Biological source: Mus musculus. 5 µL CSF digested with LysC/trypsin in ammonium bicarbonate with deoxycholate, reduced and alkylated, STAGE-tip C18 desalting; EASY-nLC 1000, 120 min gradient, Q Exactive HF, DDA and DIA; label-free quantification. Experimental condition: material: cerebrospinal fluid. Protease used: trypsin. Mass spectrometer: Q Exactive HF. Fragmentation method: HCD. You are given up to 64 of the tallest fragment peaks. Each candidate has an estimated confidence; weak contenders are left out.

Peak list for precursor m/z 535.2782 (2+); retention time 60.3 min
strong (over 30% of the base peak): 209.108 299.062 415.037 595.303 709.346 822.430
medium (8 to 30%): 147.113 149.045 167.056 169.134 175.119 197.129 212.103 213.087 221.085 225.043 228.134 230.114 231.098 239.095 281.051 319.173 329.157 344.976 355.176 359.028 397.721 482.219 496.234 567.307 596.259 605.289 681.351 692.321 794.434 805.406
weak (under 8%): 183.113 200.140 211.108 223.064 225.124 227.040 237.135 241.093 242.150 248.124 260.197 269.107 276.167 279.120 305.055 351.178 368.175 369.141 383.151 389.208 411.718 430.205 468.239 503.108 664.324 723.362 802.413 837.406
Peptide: LNMHVNIQT
Conf.: 98%
Runners-up: none
Mods: none
Theoretical neutral mass: 1068.5386 Da
Share of listed intensity explained: 43%
Bonds covered: 5 of 8
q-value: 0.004
Precursor neutral mass: 1068.542 Da
Order not shown by the fragments: L1-N2, M3-H4, Q8-T9
Peak annotations: 709.346: b6, 595.303: b5, 822.430: b7, 230.114: y2-H2O, 496.234: b4, 231.098: y2-NH3, 228.134: b2, 692.321: b6-NH3, 482.219: int. NMHV, 567.307: a5, 794.434: a7, 355.176: b6++, 681.351: a6, 805.406: b7-NH3, 468.239: a4, 248.124: y2, 411.718: b7++, 383.151: int. NMH, 351.178: int. HVN, 211.108: b2-NH3, 200.140: a2, 368.175: int. MHV